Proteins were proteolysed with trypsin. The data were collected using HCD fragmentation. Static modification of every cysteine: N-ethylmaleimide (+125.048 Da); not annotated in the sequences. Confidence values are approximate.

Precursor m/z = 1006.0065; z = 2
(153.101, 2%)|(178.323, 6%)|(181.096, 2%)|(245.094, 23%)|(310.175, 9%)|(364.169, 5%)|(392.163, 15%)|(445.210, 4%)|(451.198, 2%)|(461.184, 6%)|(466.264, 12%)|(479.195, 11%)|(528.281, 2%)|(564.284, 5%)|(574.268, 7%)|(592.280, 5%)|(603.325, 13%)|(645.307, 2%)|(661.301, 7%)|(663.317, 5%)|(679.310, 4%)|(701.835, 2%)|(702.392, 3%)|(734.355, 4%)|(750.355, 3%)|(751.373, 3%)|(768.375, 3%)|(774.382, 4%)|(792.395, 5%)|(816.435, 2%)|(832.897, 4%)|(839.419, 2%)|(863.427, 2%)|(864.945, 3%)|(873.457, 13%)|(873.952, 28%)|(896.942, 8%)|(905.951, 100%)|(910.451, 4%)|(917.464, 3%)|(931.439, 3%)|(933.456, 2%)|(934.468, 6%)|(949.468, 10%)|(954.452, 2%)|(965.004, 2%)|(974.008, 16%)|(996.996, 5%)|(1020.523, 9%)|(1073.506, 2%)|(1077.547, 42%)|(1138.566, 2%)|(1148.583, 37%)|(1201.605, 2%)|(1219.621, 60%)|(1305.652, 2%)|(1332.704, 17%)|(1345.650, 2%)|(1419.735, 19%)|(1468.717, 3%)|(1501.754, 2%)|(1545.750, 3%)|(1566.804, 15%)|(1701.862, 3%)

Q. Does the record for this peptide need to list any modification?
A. Yes, modified as follows: oxidation on M4.

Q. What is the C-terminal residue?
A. Lysine, i.e. K.

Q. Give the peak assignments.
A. y2 at 310.175; y4 at 466.264; y5 at 603.325; y6 at 702.392; y7 at 816.435; y8 at 873.457; y9 at 1020.523; y10 at 1077.547; y11 at 1148.583; y12 at 1219.621; y13 at 1332.704; y14 at 1419.735; y15 at 1566.804; y17 2+ at 905.951; y18 2+ at 949.468; b4 at 445.210; b5 at 592.280; b6 at 679.310; b7 at 792.395; b8 at 863.427; b9 at 934.468; b11 at 1138.566; b15 at 1545.750; y17-CH4SO 2+ at 873.952; y17-H2O 2+ at 896.942; y18-CH4SO 2+ at 917.464; b5-CH4SO at 528.281; b5-H2O at 574.268; b6-H2O at 661.301; b7-H2O at 774.382; a5 at 564.284; precursor-CH4SO 2+ at 974.008; precursor-H2O 2+ at 996.996; PM[Oxidation] internal at 245.094; PM[Oxidation]F internal at 392.163; SPM[Oxidation]F internal at 479.195; PM[Oxidation]FSIA internal at 663.317

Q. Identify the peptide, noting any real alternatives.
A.
  ISPM[Oxidation]FSIAAGFGNVHGVYK | 0.95

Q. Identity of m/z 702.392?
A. The signal at m/z 702.392 corresponds to y6, namely the last 6 residues (VHGVYK), charge 1+.

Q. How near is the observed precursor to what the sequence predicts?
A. The expected m/z is 1006.0089, making the error -2.4 ppm.

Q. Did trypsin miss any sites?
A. Count: 0.

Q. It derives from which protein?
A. fructose-bisphosphate aldolase (FGENESH: predicted gene_7.294, A0A0K3CGG0, Rhodotorula toruloides), residues 558 to 576; number of other genes with the same peptide: 4.